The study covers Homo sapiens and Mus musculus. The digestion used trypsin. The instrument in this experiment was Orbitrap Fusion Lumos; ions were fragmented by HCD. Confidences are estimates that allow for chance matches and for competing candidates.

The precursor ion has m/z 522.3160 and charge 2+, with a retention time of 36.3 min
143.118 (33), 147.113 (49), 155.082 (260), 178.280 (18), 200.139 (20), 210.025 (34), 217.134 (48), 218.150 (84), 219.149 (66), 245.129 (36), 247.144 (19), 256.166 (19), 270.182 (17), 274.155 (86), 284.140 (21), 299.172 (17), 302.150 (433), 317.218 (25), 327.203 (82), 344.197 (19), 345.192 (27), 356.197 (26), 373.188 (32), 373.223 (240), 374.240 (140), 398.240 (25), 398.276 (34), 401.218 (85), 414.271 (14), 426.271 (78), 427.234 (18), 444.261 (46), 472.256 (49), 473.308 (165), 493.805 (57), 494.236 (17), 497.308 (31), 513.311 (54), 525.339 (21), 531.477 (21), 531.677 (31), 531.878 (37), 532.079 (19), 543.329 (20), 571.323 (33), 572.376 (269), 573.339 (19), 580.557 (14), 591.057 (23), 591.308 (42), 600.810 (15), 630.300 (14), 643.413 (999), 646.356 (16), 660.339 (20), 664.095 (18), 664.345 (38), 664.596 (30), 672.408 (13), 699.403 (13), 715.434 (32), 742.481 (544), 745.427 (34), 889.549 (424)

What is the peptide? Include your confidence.
GPFVAVVGVAK [99%]

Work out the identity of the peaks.
| m/z | ion |
|---|---|
| 147.113 | y1 |
| 155.082 | b2 |
| 200.139 | y2-H2O |
| 217.134 | internal PF-CO |
| 218.150 | y2 |
| 219.149 | internal FV-CO |
| 245.129 | internal PF |
| 247.144 | internal FV |
| 256.166 | internal VVG |
| 270.182 | internal VAV |
| 274.155 | a3 |
| 284.140 | b3-H2O |
| 302.150 | b3 |
| 317.218 | y3 |
| 327.203 | internal AVVG |
| 344.197 | internal PFV |
| 373.223 | a4 |
| 374.240 | y4 |
| 401.218 | b4 |
| 444.261 | a5 |
| 472.256 | b5 |
| 473.308 | y5 |
| 493.805 | y10 2+ |
| 513.311 | p-H2O 2+ |
| 543.329 | a6 |
| 571.323 | b6 |
| 572.376 | y6 |
| 643.413 | y7 |
| 742.481 | y8 |
| 889.549 | y9 |

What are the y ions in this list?
y1, y2, y3, y4, y5, y6, y7, y8, y9 and y10.

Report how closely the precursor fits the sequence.
Theory gives m/z 522.3160; the error is then -0.1 ppm.

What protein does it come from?
MORC family CW-type zinc finger protein 4 (MORC4, Q8TE76, Homo sapiens), residues 689 to 699 (other genes whose proteins hold it: 1).